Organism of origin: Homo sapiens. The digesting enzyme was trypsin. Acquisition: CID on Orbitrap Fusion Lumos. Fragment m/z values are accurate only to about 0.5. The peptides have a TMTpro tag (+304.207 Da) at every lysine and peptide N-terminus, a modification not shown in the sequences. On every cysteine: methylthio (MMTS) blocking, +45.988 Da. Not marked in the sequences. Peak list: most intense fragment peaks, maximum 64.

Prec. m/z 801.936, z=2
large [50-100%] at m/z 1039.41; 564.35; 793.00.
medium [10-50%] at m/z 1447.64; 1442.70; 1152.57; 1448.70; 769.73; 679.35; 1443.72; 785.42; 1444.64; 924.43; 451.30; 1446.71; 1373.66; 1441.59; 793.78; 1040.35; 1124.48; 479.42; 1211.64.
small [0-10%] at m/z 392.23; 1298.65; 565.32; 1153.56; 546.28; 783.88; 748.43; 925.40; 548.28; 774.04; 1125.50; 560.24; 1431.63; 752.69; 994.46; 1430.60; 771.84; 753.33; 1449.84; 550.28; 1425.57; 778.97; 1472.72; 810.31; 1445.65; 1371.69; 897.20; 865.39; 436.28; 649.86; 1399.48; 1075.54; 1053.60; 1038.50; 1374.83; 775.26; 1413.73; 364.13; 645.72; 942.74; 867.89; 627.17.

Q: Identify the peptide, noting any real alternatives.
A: SSAENMDLK (near certain, 99%)

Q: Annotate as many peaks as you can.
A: 564.35 y2+; 1053.60 y6+; 1124.48 y7+; 1211.64 y8+; 392.23 b1+; 479.42 b2+; 550.28 b3+; 1039.41 b7+; 1152.57 b8+; 546.28 y2-H2O+; 451.30 y1+ or a2+; 679.35 b4+ or y3+; 924.43 b6+ or y5+; 793.00 p-H2O++; 565.32 y2+ 13C; 1040.35 b7+ 13C; 1125.50 y7+ 13C; 1153.56 b8+ 13C

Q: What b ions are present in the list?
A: b1, b2, b3, b7 and b8.